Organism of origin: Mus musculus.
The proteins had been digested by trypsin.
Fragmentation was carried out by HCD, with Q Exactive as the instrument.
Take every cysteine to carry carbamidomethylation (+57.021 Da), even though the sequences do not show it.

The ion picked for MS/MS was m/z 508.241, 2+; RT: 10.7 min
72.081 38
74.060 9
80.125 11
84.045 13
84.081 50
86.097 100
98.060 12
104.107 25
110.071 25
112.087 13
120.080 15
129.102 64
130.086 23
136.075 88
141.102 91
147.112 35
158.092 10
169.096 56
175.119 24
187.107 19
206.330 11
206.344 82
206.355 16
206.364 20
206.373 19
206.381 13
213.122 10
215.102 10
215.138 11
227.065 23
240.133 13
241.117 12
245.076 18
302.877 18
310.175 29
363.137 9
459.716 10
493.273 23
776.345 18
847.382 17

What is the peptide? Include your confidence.
1. (+26.02)-AAASTDYYK, fairly confident, 85%
2. another sequence or form, doubtful, 15%

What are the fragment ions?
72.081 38 unassigned
74.060 9 imm. T
80.125 11 unassigned
84.045 13 unassigned
84.081 50 imm. K-NH3
86.097 100 unassigned
98.060 12 b1
104.107 25 unassigned
110.071 25 unassigned
112.087 13 unassigned
120.080 15 unassigned
129.102 64 y1-H2O
130.086 23 y1-NH3
136.075 88 imm. Y
141.102 91 a2
147.112 35 y1
158.092 10 unassigned
169.096 56 b2
175.119 24 unassigned
187.107 19 unassigned
206.330 11 unassigned
206.344 82 unassigned
206.355 16 unassigned
206.364 20 unassigned
206.373 19 unassigned
206.381 13 unassigned
213.122 10 unassigned
215.102 10 unassigned
215.138 11 unassigned
227.065 23 unassigned
240.133 13 b3
241.117 12 unassigned
245.076 18 unassigned
302.877 18 unassigned
310.175 29 y2
363.137 9 unassigned
459.716 10 y8^2
493.273 23 unassigned
776.345 18 y6
847.382 17 y7

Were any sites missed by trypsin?
It has none.

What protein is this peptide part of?
Pyruvate dehydrogenase E1 component subunit alpha, somatic form, mitochondrial (Pdha1, P35486), residues 236 to 244.